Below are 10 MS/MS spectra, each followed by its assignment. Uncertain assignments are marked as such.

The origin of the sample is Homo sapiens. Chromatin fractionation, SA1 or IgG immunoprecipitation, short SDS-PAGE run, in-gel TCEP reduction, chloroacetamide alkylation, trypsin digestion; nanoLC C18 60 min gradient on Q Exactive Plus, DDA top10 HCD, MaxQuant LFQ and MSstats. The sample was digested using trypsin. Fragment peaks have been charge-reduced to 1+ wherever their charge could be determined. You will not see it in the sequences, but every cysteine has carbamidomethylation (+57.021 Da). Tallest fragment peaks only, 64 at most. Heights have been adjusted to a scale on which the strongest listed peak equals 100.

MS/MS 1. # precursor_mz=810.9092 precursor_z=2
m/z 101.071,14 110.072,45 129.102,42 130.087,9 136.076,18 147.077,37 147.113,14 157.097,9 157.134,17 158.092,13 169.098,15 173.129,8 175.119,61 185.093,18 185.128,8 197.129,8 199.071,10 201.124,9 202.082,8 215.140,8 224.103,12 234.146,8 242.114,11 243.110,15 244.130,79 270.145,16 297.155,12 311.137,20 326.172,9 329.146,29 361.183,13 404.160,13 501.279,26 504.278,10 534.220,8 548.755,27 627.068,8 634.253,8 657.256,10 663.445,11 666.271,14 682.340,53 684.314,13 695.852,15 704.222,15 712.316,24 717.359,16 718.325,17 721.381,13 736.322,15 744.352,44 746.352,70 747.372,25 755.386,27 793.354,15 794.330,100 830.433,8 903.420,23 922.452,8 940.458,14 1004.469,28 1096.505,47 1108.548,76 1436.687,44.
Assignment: ALPSGSPAQGPSGNRPQ (75%)
Precursor neutral mass: 1619.804 Da
Fragment assignments: 147.077 is y1; 244.130 is y2; 755.386 is y7; 940.458 is y9; 1108.548 is y11; 1436.687 is y15; 185.128 is b2; 922.452 is y9-18; 157.134 is a2; 224.103 is internal PSG-18; 242.114 is internal PSG; 297.155 is internal PAQ; 329.146 is internal PSGS; 101.071 is immonium Q

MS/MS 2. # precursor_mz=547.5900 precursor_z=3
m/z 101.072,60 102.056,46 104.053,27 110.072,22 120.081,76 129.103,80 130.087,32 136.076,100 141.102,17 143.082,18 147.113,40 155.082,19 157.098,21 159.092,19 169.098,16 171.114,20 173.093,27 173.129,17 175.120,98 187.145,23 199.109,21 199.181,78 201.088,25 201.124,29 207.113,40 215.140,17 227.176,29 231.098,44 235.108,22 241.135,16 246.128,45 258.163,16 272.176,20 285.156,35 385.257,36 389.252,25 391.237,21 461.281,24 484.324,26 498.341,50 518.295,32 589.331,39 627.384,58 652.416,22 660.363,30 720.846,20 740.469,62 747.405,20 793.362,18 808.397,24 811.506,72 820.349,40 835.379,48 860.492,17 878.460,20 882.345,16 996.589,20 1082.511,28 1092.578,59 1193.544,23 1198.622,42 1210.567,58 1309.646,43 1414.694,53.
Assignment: EAMVQAEEAAAEITR and a sodium ion in place of a proton (+21.982 Da), position not fixed by the fragments (90%)
Precursor neutral mass: 1639.748 Da
Fragment assignments: 175.120 is y1; 389.252 is y3; 518.295 is y4; 589.331 is y5; 660.363 is y6; 1082.511 is y10; 1210.567 is y11; 1309.646 is y12; 720.846 is y13^2; 201.088 is b2; 1193.544 is y11-17; 102.056 is a1; 173.093 is a2; 101.072 is immonium Q; 104.053 is immonium M

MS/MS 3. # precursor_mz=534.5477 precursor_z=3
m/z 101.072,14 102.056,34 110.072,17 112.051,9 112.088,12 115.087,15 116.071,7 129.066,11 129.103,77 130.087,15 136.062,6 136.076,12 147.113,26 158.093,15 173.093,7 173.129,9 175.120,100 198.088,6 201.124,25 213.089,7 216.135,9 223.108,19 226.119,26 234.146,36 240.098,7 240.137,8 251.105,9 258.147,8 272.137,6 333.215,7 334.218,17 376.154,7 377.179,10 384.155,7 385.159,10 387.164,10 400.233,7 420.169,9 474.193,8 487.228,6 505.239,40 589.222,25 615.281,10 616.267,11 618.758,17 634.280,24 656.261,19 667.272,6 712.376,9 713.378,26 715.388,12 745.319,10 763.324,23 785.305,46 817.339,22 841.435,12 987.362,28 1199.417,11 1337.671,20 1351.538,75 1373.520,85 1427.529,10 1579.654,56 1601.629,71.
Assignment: IDDRDSDEEGASDR with a sodium ion in place of a proton (+21.982 Da); the site is not settled (90%)
Precursor neutral mass: 1600.621 Da
Fragment assignments: 175.120 is y1; 377.179 is y3; 505.239 is y5; 634.280 is y6; 785.305 is y7; 987.362 is y9; 420.169 is y11^3; 1373.520 is y12; 615.281 is b5; 817.339 is b7; 1427.529 is b13; 158.093 is y1-17; 272.137 is y2-18; 487.228 is y5-18; 616.267 is y6-18; 384.155 is y7-18^2; 201.124 is a2; 1601.629 is parent; 387.164 is internal DDR; 474.193 is internal DRDS; 102.056 is immonium E; 112.088 is immonium R-17

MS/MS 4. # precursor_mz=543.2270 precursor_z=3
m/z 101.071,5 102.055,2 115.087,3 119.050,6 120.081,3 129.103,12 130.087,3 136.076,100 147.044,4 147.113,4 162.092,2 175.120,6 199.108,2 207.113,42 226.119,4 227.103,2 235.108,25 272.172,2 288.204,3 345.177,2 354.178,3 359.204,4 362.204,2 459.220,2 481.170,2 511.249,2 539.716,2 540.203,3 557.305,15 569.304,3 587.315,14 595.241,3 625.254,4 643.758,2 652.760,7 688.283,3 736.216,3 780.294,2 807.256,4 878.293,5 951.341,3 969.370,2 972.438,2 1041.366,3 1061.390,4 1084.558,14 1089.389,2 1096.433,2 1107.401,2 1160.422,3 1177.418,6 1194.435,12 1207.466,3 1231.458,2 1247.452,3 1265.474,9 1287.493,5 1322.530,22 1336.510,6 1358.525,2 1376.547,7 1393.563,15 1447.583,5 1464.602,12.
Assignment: YAAPEQNNDPQQSK, carrying a calcium ion in place of two protons (+37.947 Da) at an undetermined site (90%)
Precursor neutral mass: 1626.659 Da
Fragment assignments: 147.113 is y1; 362.204 is y3; 587.315 is y5; 1096.433 is y9; 1322.530 is y11; 1393.563 is y12; 1464.602 is y13; 235.108 is b2; 1041.366 is b9; 129.103 is y1-18; 130.087 is y1-17; 345.177 is y3-17; 569.304 is y5-18; 951.341 is y8-17; 539.716 is y9-18^2; 540.203 is y9-17^2; 1207.466 is y10-18; 652.760 is y11-18^2; 1376.547 is y12-17; 688.283 is y12-18^2; 1447.583 is y13-17; 207.113 is a2; 199.108 is internal PE-28; 226.119 is internal PQ; 227.103 is internal PE; 354.178 is internal PQQ; 736.216 is internal PEQNND(ca); 101.071 is immonium Q; 102.055 is immonium E; 136.076 is immonium Y

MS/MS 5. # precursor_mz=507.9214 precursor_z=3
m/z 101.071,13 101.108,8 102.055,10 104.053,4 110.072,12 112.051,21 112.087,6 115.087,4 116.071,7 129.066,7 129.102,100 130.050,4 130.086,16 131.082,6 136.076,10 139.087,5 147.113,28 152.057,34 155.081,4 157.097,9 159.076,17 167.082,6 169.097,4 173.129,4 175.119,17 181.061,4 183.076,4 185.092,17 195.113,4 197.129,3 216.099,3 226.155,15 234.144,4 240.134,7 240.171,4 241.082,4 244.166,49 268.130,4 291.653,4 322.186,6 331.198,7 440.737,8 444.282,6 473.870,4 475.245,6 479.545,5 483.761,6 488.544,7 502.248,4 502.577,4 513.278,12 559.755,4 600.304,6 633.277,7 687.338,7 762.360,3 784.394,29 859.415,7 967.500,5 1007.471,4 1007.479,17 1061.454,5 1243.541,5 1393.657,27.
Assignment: KKEEPSQNDISPK with a sodium ion in place of a proton (+21.982 Da); the site is not settled (90%)
Precursor neutral mass: 1520.742 Da
Fragment assignments: 147.113 is y1; 244.166 is y2; 331.198 is y3; 444.282 is y4; 1007.479 is y9; 1393.657 is y12; 129.102 is b2^2; 130.086 is y1-17; 226.155 is y2-18; 157.097 is y3-18^2; 559.755 is y10-18^2; 240.171 is b2-17; 1061.454 is b9-17; 101.108 is a1; 502.248 is parent-17^3; 167.082 is internal PS-18; 185.092 is internal PS; 216.099 is internal SQ; 101.071 is immonium Q; 102.055 is immonium E

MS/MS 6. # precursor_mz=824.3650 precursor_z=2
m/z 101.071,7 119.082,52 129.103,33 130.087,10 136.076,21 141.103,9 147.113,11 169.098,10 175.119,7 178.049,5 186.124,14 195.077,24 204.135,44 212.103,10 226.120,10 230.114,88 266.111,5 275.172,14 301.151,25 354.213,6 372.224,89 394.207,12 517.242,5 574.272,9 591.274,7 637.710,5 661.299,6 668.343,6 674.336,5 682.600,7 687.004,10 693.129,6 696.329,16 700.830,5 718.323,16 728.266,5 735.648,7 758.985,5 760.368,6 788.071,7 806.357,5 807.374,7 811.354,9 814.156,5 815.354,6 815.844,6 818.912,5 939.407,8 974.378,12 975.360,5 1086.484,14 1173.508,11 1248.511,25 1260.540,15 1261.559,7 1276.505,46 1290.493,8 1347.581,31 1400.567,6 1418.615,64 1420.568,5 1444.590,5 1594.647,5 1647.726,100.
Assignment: TQASSSFQDSSQPAGK + a sodium ion in place of a proton (+21.982 Da) (site open) (90%)
Precursor neutral mass: 1646.715 Da
Fragment assignments: 147.113 is y1; 204.135 is y2; 275.172 is y3; 372.224 is y4; 811.354 is y8; 939.407 is y9; 1086.484 is y10; 1173.508 is y11; 1260.540 is y12; 1347.581 is y13; 1418.615 is y14; 230.114 is b2; 301.151 is b3; 974.378 is b9; 1276.505 is b12; 1444.590 is b14; 129.103 is y1-18; 130.087 is y1-17; 186.124 is y2-18; 354.213 is y4-18; 212.103 is b2-18; 1248.511 is a12; 815.354 is parent-18^2; 815.844 is parent-17^2; 1647.726 is parent; 141.103 is internal PA-28; 169.098 is internal PA; 226.120 is internal QP; 101.071 is immonium Q

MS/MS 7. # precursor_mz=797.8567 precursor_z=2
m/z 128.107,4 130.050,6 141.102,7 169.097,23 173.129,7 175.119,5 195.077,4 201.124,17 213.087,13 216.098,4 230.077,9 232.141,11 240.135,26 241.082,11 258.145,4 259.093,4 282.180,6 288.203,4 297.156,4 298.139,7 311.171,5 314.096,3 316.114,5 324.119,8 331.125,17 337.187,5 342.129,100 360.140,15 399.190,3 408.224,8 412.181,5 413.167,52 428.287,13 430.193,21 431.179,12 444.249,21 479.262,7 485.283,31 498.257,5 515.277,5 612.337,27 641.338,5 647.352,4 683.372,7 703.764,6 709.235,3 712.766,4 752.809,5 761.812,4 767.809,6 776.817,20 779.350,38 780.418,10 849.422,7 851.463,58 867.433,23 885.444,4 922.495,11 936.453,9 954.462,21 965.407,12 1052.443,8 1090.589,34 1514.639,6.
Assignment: VTNDISPESS(ph)PGVGR (75%); or VTNDISPES(ph)SPGVGR (20%)
Precursor neutral mass: 1593.699 Da
Fragment assignments (first sequence): 175.119 is y1; 232.141 is y2; 485.283 is y5; 965.407 is y9; 1052.443 is y10; 201.124 is b2; 430.193 is b4; 641.338 is y7-98; 867.433 is y9-98; 954.462 is y10-98; 297.156 is b3-18; 298.139 is b3-17; 412.181 is b4-18; 413.167 is b4-17; 173.129 is a2; 311.171 is internal PGVG; 331.125 is internal TND

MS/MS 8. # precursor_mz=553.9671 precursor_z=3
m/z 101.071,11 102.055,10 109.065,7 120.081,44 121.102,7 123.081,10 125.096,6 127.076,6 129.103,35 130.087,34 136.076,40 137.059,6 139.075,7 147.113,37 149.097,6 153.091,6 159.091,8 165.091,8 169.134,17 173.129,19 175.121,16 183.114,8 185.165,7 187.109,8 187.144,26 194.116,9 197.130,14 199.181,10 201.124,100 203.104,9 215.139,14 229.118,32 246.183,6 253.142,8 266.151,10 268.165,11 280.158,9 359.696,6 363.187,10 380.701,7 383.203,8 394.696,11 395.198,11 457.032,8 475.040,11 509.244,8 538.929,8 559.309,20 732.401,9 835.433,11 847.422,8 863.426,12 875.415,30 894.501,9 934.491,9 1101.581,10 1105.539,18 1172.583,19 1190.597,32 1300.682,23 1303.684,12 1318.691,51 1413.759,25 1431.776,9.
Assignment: DLLPVAVEILPVSEK plus a calcium ion in place of two protons (+37.947 Da), site not determined (40%)
Precursor neutral mass: 1658.879 Da
Fragment assignments: 147.113 is y1; 363.187 is y3; 559.309 is y5; 280.158 is y5^2; 1318.691 is y12; 1431.776 is y13; 229.118 is b2; 875.415 is b8; 1101.581 is b10; 129.103 is y1-18; 130.087 is y1-17; 1105.539 is y10-17; 1300.682 is y12-18; 1413.759 is y13-18; 201.124 is a2; 847.422 is a8; 169.134 is internal PV-28; 187.109 is internal VS; 197.130 is internal PV; 268.165 is internal PVA; 102.055 is immonium E

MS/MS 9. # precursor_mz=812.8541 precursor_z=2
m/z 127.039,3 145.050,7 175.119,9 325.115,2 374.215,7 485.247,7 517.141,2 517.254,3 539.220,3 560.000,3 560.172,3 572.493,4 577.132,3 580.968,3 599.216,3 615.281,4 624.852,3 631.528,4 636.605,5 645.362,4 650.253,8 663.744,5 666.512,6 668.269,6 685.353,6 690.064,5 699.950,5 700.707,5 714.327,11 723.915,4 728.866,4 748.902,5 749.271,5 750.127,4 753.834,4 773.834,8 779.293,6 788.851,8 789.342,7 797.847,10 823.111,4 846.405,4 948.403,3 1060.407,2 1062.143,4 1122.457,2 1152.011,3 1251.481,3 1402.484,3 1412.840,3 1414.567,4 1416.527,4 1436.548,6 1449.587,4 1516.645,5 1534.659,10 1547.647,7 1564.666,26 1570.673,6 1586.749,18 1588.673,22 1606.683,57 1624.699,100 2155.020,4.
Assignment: no peptide assigned
Precursor neutral mass: 1623.694 Da

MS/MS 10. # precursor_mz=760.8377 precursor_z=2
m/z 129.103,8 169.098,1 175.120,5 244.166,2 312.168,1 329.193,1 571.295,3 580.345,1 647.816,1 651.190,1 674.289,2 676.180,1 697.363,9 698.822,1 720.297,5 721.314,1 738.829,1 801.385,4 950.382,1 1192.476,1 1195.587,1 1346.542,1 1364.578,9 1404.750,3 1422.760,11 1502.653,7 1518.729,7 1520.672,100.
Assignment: GVPAGNSDTEGGQPGR, carrying a sodium ion in place of a proton (+21.982 Da) at an undetermined site (40%)
Precursor neutral mass: 1519.661 Da
Fragment assignments: 175.120 is y1; 329.193 is y3; 571.295 is y6; 801.385 is y8; 1364.578 is y14; 720.297 is b8; 950.382 is b10; 1192.476 is b13; 312.168 is y3-17; 129.103 is a2; 1520.672 is parent